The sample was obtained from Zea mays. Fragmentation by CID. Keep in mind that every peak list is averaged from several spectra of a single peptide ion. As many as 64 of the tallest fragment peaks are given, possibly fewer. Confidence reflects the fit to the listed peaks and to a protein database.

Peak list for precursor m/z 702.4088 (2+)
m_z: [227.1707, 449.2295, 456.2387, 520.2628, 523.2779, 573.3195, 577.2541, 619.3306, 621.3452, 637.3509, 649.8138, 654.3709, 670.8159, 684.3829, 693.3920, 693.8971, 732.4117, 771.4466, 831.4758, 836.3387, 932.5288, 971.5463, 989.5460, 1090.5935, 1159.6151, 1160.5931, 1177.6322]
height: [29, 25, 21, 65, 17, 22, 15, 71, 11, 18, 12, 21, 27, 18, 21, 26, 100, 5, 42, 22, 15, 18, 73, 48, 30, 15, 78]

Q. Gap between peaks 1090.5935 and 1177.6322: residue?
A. The observed gap, 87.0387, agrees with the residue mass of serine (S), 87.0320.

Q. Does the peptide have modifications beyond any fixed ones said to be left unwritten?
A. Modifications to report: none.

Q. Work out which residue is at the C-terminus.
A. The residue is lysine (K).

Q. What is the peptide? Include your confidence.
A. LLSTGTVLVATSNK
How sure: almost certain

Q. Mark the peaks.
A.
227.1707,b2
449.2295,y4
520.2628,y5
573.3195,b6
619.3306,y6
637.3509,y13-NH3^2+
654.3709,b7-H2O
693.3920,p-H2O^2+
693.8971,p-NH3^2+
732.4117,y7
831.4758,y8
932.5288,y9
971.5463,y10-H2O
989.5460,y10
1090.5935,y11
1159.6151,y12-H2O
1160.5931,y12-NH3
1177.6322,y12

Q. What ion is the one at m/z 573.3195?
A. The ion observed at m/z 573.3195 is b6. It represents the first 6 residues (LLSTGT), charge 1+.

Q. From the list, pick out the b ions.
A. b2 and b6.